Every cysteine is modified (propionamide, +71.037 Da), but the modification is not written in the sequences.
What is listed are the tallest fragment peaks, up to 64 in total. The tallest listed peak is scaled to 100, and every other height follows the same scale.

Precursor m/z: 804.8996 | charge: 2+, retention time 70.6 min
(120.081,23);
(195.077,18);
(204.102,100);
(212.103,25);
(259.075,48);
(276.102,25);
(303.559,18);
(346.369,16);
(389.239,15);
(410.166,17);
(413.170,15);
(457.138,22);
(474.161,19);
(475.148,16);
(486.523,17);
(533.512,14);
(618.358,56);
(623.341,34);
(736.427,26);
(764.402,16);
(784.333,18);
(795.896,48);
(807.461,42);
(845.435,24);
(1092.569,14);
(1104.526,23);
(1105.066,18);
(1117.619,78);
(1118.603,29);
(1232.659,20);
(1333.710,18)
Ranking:
- QM(ox)TDPNVALSFLEK (99%)
Modified residues: oxidation on M2; Calculated mass: 1607.7865 Da; Precursor error: -1.2 ppm; Share of listed intensity explained: 52%; Cleavages seen: 7 of 13; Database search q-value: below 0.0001; Organism: Bos taurus; Order not fixed by the main ion series: Q1-M2, P5-V7, S10-F11, L12-K14
Labelled peaks:
(120.081,23) Imm-F;
(195.077,18) unknown;
(204.102,100) unknown;
(212.103,25) b2-CH4SO;
(259.075,48) b2-NH3;
(276.102,25) b2;
(303.559,18) unknown;
(346.369,16) unknown;
(389.239,15) y3;
(410.166,17) unknown;
(413.170,15) unknown;
(457.138,22) unknown;
(474.161,19) b4-H2O;
(475.148,16) b4-NH3;
(486.523,17) unknown;
(533.512,14) unknown;
(618.358,56) unknown;
(623.341,34) y5;
(736.427,26) y6;
(764.402,16) unknown;
(784.333,18) b7-H2O;
(795.896,48) precursor-H2O²⁺;
(807.461,42) y7;
(845.435,24) unknown;
(1092.569,14) unknown;
(1104.526,23) unknown;
(1105.066,18) unknown;
(1117.619,78) y10;
(1118.603,29) unknown;
(1232.659,20) y11;
(1333.710,18) y12

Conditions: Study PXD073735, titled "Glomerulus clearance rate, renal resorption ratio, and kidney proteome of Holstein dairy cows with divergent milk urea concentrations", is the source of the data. Organism of origin: Bos taurus. Sample details: strain: German Holstein; material: kidney cortex and medulla; medium: total mixed ration, 15% crude protein. Digestion enzyme: trypsin. Acquired on Q Exactive HF.